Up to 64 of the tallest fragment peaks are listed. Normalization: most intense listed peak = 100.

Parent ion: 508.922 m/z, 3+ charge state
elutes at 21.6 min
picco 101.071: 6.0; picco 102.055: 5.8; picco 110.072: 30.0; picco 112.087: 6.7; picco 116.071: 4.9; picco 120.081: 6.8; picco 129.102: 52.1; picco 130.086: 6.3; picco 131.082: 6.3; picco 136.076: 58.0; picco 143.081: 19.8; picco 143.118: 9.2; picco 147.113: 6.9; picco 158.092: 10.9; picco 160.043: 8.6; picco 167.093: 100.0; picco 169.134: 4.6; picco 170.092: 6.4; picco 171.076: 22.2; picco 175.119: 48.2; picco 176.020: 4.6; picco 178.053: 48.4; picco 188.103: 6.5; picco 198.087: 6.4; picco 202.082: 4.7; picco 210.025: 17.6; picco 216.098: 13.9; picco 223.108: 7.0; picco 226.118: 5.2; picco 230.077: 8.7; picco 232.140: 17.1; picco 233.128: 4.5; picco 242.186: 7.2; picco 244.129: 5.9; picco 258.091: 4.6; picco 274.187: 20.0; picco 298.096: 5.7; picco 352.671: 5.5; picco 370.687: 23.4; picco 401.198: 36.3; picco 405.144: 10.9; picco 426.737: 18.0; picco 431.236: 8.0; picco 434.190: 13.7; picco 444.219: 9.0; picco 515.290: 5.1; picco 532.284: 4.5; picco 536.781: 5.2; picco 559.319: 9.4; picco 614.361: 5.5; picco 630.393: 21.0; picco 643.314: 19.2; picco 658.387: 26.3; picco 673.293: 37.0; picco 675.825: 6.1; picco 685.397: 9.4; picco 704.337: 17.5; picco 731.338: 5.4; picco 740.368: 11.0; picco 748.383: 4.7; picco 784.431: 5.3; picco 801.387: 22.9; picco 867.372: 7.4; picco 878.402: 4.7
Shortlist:
* RVTTTVH[Carbamidomethyl]YGYDR (0.40)
Identified fragments:
- 175.119: y1
- 673.293: y5
- 867.372: y6
- 434.190: y6^2
- 559.319: b5
- 658.387: b6
- 426.737: b7^2
- 536.781: b9^2
- 675.825: b11^2
- 158.092: y1-NH3
- 120.081: b2-NH3^2
- 630.393: a6
- 110.072: imm. H
- 112.087: imm. R-NH3
- 136.076: imm. Y

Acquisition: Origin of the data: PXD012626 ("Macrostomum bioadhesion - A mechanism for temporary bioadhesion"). Sample source (organism): Macrostomum lignano. Proteolytic enzyme: trypsin. The fragmentation method was HCD, and the measurements were made on Q Exactive.